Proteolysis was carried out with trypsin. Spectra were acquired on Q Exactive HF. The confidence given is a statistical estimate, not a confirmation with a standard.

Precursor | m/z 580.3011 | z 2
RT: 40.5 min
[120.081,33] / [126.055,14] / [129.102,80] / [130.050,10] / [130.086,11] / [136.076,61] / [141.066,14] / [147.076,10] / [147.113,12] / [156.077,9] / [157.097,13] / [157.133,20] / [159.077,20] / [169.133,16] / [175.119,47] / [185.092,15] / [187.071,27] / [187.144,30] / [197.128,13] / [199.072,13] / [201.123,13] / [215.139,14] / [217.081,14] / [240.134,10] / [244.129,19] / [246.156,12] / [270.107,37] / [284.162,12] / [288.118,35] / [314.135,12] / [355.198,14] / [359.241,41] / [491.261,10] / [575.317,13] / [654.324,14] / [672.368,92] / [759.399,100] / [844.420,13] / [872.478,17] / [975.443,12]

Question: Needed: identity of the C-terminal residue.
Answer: Arginine (R).

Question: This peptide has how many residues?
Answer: Residues: 11.

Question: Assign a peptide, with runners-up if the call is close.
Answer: ADTLSPTDLAR, probability 99%

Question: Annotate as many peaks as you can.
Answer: 157.097 [internal SP-28], 159.077 [a2], 175.119 [y1], 185.092 [internal SP], 187.071 [b2], 187.144 [internal TL-28], 197.128 [internal TL-18], 199.072 [internal DT-18], 201.123 [internal LS], 215.139 [internal TL], 217.081 [internal DT], 246.156 [y2], 270.107 [b3-18], 288.118 [b3], 314.135 [internal PTD], 359.241 [y3], 575.317 [y5], 672.368 [y6], 759.399 [y7], 872.478 [y8]

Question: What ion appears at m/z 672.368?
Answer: The peak at m/z 672.368 belongs to y6, i.e. the last 6 residues (PTDLAR), charge 1+.

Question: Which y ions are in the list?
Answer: y1, y2, y3, y5, y6, y7 and y8.

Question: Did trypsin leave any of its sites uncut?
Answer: Count: 0.

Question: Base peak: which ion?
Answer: That peak, m/z 759.399, is y7: the last 7 residues (SPTDLAR), charge 1+.